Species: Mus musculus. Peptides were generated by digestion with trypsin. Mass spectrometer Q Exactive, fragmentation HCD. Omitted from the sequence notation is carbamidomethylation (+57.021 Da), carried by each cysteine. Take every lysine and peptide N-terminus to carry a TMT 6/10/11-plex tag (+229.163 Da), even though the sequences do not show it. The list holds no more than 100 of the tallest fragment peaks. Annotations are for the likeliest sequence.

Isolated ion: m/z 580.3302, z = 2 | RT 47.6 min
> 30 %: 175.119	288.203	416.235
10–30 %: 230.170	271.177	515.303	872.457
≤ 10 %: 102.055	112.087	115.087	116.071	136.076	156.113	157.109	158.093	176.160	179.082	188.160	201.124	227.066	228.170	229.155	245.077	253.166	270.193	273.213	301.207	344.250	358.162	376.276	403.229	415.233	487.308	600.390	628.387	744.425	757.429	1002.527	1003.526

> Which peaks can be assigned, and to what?
ion	m/z
E immonium	102.055
R-NH3 immonium	112.087
y1-H2O	157.109
y1-NH3	158.093
y1	175.119
ED-H2O internal	227.066
tag ion	230.170
ED internal	245.077
y2-H2O	270.193
y2-NH3	271.177
a1	273.213
y2	288.203
b1	301.207
LED internal	358.162
y3	403.229
b2	416.235
a3	487.308
b3	515.303
a4	600.390
b4	628.387
y6	744.425
b5	757.429
b6	872.457

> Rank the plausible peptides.
ADVLEDLR, 0.99

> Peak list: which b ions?
b1, b2, b3, b4, b5 and b6.

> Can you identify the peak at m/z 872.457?
m/z 872.457 represents b6, namely the first 6 residues (ADVLED), charge 1+.

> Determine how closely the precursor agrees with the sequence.
With a calculated m/z of 580.3296, the error comes to +1.0 ppm.